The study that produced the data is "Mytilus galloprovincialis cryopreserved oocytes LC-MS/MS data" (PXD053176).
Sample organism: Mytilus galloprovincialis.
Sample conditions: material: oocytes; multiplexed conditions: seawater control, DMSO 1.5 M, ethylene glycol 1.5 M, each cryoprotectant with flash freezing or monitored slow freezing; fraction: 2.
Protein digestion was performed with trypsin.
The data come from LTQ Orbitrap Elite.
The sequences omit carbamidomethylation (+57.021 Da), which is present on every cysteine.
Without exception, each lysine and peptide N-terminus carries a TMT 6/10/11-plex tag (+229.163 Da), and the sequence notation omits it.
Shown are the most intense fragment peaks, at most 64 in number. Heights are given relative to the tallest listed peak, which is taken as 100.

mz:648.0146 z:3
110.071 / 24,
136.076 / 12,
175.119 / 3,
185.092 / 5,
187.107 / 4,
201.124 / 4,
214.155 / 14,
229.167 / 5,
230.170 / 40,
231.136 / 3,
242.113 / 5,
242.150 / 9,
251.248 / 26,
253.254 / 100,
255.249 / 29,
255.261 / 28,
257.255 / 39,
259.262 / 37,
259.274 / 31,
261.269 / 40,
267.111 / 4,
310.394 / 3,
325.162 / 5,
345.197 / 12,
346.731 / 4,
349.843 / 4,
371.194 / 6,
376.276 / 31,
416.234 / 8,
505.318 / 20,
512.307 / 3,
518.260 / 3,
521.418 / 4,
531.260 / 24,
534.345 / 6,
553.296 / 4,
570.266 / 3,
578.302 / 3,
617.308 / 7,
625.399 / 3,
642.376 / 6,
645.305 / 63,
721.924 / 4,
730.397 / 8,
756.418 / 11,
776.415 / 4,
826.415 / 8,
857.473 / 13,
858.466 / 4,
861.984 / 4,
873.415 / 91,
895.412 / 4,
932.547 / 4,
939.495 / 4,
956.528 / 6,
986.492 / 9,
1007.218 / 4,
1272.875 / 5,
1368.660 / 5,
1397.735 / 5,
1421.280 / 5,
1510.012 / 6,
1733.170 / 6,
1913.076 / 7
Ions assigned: 110.071 -> imm(H) | 230.170 -> tag ion | 345.197 -> b1 | 376.276 -> y1 | 416.234 -> b2 | 505.318 -> y2 | 531.260 -> b3 | 617.308 -> a4 | 642.376 -> y3 | 645.305 -> b4 | 756.418 -> y5 | 857.473 -> y6 | 873.415 -> b6 | 956.528 -> y7 | 986.492 -> b7
Suggested sequence: DADNIDLVTGGHEK
Est. probability: 99%
Calculated monoisotopic mass: 1941.0209 Da | Precursor mass error: +0.5 ppm | Explained intensity: 40% | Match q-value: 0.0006 | Organism: Mytilus galloprovincialis | Neutral mass: 1941.022 Da | Order taken from the database: I5-D6